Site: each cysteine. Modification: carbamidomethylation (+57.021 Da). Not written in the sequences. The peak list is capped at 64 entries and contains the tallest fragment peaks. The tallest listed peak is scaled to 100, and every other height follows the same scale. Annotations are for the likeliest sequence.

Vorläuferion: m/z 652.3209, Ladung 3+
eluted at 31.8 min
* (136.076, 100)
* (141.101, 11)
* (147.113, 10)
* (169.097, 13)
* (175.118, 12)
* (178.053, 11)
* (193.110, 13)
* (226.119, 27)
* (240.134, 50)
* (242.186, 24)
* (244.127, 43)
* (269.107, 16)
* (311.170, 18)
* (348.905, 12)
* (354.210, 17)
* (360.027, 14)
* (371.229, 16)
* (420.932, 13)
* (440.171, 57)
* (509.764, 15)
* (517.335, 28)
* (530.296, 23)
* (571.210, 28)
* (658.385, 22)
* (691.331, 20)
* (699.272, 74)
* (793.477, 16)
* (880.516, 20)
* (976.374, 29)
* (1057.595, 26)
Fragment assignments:
- y1, 147.113
- y4, 517.335
- y6, 793.477
- y7, 880.516
- b2, 269.107
- b4, 440.171
- b5, 571.210
- b6, 699.272
- b8, 976.374
- internal LK, 242.186
- internal LKE, 371.229
- Y immonium, 136.076
Likeliest peptide: HMGNMQYNVSYILKEK, 99%
Mods: none
Chemical formula: C86H135N23O25S2
Error: -1.6 ppm
Backbone bonds with an ion: 9 of 15
Species: Salmo salar
Precursor neutral mass: 1953.941 Da

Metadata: Derived from Salmo salar. Digestion protease: trypsin. Instrument: Q Exactive (fragmentation by HCD).